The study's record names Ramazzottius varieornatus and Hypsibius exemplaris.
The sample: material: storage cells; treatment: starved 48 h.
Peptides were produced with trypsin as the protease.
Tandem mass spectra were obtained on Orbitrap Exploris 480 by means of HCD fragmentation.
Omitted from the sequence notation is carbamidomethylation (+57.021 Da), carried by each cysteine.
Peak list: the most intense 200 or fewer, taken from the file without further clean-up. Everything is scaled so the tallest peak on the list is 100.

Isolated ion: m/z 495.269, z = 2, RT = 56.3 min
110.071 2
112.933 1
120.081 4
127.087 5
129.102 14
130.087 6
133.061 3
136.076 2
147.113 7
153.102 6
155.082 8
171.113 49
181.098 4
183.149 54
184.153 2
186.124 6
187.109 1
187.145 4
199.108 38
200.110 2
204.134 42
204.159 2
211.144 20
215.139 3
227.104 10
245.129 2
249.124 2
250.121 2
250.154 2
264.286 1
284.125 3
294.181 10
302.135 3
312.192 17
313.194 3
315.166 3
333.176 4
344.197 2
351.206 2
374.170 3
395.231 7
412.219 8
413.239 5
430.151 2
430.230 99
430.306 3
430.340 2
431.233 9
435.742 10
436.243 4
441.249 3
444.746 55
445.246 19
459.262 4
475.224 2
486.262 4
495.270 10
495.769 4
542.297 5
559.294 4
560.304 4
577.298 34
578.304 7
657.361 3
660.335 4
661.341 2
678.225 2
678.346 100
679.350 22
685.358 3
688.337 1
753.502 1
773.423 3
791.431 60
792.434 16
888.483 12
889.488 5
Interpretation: TPITFPEGK
ID confidence: secure, 99%
Modified residues: none
Elemental formula: C46H72N10O14
Theoretical neutral mass: 988.5229 Da
Explained intensity: 94%
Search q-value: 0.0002
Protein match: Vitellogenin (RvY_01073-1, A0A1D1UL42)
Location: 365-373
Species: Ramazzottius varieornatus
Measured neutral mass: 988.523 Da
Order not fixed by the main ion series: none
Matched peaks: 120.08 (immonium F) | 129.10 (y1-H2O) | 130.09 (y1-NH3) | 147.11 (y1) | 171.11 (a2) | 181.10 (b2-H2O) | 183.15 (internal PI-CO) | 184.15 (internal PI-CO 13C) | 186.12 (y2-H2O) | 187.11 (y2-NH3) | 187.15 (internal IT-CO) | 199.11 (b2) | 200.11 (b2 13C) | 204.13 (y2) | 211.14 (internal PI) | 215.14 (internal IT) | 227.10 (internal PE) | 245.13 (internal FP) | 249.12 (internal TF) | 284.13 (internal PEG) | 294.18 (b3-H2O) | 312.19 (b3) | 313.19 (b3 13C) | 315.17 (y3-H2O) | 333.18 (y3) | 374.17 (internal FPE) | 395.23 (b4-H2O) | 412.22 (y4-H2O) | 413.24 (b4) | 430.23 (y4) | 431.23 (y4 13C) | 435.74 (y8-H2O++) | 436.24 (y8-H2O++ 13C) | 444.75 (y8++) | 445.25 (y8++ 13C) | 459.26 (internal PITF) | 486.26 (precursor-H2O++) | 495.27 (precursor++) | 495.77 (precursor++ 13C) | 542.30 (b5-H2O) | 559.29 (y5-H2O) | 560.30 (b5) | 577.30 (y5) | 578.30 (y5 13C) | 657.36 (b6) | 660.34 (y6-H2O) | 661.34 (y6-H2O 13C) | 678.35 (y6) | 679.35 (y6 13C) | 685.36 (internal PITFPE) | 773.42 (y7-H2O) | 791.43 (y7) | 792.43 (y7 13C) | 888.48 (y8) | 889.49 (y8 13C)